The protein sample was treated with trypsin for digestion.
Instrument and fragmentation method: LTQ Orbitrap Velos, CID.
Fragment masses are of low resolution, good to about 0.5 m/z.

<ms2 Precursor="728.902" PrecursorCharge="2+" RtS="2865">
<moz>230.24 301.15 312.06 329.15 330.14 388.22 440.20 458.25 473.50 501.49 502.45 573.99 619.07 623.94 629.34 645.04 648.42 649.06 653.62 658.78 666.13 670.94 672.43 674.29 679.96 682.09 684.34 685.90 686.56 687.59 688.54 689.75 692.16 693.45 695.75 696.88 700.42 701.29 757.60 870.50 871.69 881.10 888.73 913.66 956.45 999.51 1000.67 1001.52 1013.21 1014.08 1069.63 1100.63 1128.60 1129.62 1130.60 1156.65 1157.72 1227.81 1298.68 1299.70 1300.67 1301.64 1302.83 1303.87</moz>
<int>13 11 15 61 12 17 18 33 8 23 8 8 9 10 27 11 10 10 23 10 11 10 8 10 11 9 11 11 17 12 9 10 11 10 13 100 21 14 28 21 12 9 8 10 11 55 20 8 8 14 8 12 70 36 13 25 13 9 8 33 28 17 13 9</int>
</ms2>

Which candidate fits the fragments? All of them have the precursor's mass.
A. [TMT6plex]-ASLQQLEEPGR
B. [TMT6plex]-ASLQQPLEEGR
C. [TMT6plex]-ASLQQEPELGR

Answer A: [TMT6plex]-ASLQQLEEPGR. In terms of matched b and y ions, the counts are 14 for A, 9 for B and 9 for C.

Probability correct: 99%
Ion assignments: 301.15 (b1) | 329.15 (y3) | 388.22 (b2) | 440.20 (y4-H2O) | 458.25 (y4) | 629.34 (b4) | 700.42 (y6) | 870.50 (b6) | 871.69 (b6 isotope) | 956.45 (y8) | 999.51 (b7) | 1000.67 (b7 isotope) | 1069.63 (y9) | 1100.63 (a8) | 1128.60 (b8) | 1129.62 (b8 isotope) | 1156.65 (y10) | 1157.72 (y10 isotope)